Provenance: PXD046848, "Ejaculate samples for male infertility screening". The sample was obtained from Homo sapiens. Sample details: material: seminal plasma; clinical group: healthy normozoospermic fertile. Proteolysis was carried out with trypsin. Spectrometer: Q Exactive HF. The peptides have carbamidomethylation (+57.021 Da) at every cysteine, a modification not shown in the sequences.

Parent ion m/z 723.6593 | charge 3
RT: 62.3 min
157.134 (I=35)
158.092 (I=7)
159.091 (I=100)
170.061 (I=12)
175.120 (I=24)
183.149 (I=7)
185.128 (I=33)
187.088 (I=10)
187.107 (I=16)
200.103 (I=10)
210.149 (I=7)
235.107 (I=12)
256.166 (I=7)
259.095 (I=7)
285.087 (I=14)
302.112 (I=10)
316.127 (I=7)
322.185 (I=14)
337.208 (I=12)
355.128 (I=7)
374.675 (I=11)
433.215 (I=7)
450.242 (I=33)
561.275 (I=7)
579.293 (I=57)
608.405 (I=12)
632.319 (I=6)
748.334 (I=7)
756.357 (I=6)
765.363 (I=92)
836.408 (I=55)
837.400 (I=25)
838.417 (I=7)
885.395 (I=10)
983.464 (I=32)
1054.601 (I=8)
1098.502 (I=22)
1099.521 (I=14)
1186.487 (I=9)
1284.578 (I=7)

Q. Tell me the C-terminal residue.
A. Arginine, written R.

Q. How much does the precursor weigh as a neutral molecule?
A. The neutral mass is 2167.956 Da, from (m/z − 1.00728) × 3.

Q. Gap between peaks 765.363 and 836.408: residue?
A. The gap is 71.045, which matches alanine (A), residue mass 71.037.

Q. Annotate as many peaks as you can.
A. 159.091 immonium W, 765.363 y5, 579.293 y4, 836.408 y6, 157.134 a2, 185.128 b2, 450.242 y3, 983.464 y7, 175.120 y1, 1098.502 y8, 322.185 y2, 374.675 y5-NH3²⁺, 200.103 internal AQ, 885.395 b9, 302.112 internal WD, 1186.487 b11, 433.215 y3-NH3, 748.334 y5-NH3, 561.275 y4-H2O, 158.092 y1-NH3, 316.127 internal EW, 1284.578 y9, 256.166 b3, 756.357 b8

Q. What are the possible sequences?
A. AIAQGGEEEWDFAWEQFR (0.99)

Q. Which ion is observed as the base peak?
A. m/z: 159.091 | Ion: immonium W | Description: the immonium ion of tryptophan

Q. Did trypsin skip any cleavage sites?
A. No, none.

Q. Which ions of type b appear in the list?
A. b2, b3, b8, b9 and b11.